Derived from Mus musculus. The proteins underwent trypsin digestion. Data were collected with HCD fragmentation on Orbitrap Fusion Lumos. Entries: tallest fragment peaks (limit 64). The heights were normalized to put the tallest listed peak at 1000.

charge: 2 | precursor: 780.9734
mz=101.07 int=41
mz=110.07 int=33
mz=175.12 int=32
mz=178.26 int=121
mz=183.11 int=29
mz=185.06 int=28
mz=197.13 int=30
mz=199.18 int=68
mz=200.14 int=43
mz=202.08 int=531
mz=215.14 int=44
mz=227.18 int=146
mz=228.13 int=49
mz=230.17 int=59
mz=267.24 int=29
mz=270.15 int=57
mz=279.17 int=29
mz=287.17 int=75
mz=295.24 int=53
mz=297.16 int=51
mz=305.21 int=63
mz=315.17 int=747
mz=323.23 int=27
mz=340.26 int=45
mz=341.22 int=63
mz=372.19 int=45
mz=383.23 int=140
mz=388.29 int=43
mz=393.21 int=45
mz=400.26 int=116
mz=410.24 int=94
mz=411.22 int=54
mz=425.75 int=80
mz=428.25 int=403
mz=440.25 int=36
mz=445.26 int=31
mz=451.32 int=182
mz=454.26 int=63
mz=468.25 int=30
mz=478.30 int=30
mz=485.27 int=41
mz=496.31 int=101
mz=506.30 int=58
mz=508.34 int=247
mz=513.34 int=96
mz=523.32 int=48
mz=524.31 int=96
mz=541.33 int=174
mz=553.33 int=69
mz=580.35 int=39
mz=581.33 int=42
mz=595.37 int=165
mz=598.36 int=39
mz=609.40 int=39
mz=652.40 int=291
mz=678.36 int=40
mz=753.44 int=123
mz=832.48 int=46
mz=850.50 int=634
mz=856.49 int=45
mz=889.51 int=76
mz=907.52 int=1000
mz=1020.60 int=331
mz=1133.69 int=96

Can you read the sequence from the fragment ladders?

For precursor m/z 780.9734 and charge 2+: neutral mass 1559.932 Da.

With water plus a proton (19.018) as the starting point, the y ladder from the C-terminus reads:
y1 451.32: +432.30 = K(+304.21)
y2 508.34: +57.02 = G
y3 595.37: +87.03 = S
y4 652.40: +57.03 = G
y5 753.44: +101.04 = T
y6 850.50: +97.06 = P
y7 907.52: +57.02 = G
y8 1020.60: +113.08 = L/I
y9 1133.69: +113.09 = L/I
From the final y ion to the whole peptide (MH+): 427.25 = a gap (residues unknown)

b-ion ladder, read starting at the N-terminus, from a single proton (1.007):
b2 202.08: +201.07 = a gap, perhaps N + S
b3 315.17: +113.09 = L/I
b4 428.25: +113.08 = L/I
b5 541.33: +113.08 = L/I

Reading, N- to C-terminus: <201.07>LLLLGPTGSGK[TMTpro] (unresolved stretches are given as masses). L stands for leucine or isoleucine, which have the same mass.

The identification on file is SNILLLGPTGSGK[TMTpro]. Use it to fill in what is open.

- SN: calculated 201.075, observed 201.07
Total: 1559.921 Da calculated, 1559.932 Da from the precursor.

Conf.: probable
Peaks accounted for:
| m/z | ion |
|---|---|
| 451.32 | y1 |
| 508.34 | y2 |
| 595.37 | y3 |
| 652.40 | y4 |
| 753.44 | y5 |
| 850.50 | y6 |
| 425.75 | y6++ |
| 907.52 | y7 |
| 454.26 | y7++ |
| 1020.60 | y8 |
| 1133.69 | y9 |
| 202.08 | b2 |
| 315.17 | b3 |
| 428.25 | b4 |
| 541.33 | b5 |
| 832.48 | y6-H2O |
| 889.51 | y7-H2O |
| 445.26 | y7-H2O++ |
| 185.06 | b2-NH3 |
| 297.16 | b3-H2O |
| 410.24 | b4-H2O |
| 411.22 | b4-NH3 |
| 523.32 | b5-H2O |
| 524.31 | b5-NH3 |
| 287.17 | a3 |
| 400.26 | a4 |
| 513.34 | a5 |
| 199.18 | internal IL-CO |
| 200.14 | internal NI-CO |
| 227.18 | internal IL |
| 228.13 | internal NI |
| 340.26 | internal ILL |
| 341.22 | internal NIL |
| 305.21 | whole tag |